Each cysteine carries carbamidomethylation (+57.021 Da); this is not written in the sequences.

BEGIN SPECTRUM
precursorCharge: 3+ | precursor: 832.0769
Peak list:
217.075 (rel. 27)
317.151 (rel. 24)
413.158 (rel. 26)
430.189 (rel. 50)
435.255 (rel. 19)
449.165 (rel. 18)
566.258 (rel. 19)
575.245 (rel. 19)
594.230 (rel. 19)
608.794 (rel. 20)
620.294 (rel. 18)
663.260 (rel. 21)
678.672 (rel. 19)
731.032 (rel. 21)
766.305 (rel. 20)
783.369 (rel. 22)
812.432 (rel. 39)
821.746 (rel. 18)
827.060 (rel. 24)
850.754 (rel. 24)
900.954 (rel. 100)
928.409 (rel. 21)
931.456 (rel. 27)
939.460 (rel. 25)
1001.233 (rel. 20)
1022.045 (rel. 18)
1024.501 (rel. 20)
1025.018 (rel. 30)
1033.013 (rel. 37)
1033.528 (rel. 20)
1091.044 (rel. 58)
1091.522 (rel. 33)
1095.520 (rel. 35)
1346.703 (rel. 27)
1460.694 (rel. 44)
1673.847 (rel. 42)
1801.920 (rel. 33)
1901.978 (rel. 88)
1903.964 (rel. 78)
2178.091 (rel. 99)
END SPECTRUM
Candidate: TDVNYTQLVDLHARYAECGLR
How sure: very likely
Lower-ranked matches: -
Mods: only the fixed ones
Formula: C107H168N32O35S
Calculated mass: 2493.2071 Da
Backbone bonds with an ion: 6 of 20
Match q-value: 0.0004
Source protein: Phospholipid hydroperoxide glutathione peroxidase GPX4 (Gpx4, O70325)
Location: 76-96
Species: Mus musculus
Order taken from the database: T1-N4, Q7-V9, D10-H12, R14-R21
Fragment matches: 413.158 b4-NH3; 430.189 b4; 575.245 b5-H2O; 900.954 y15²⁺; 1024.501 y8; 1033.013 y17²⁺; 1095.520 y9; 1460.694 y12; 1901.978 y16

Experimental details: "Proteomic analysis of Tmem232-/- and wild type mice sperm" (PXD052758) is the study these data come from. The origin of the sample is Mus musculus. enzyme=trypsin. The mass spectrometer was timsTOF Pro. Charge deconvolution was applied to those fragments whose charge was readable.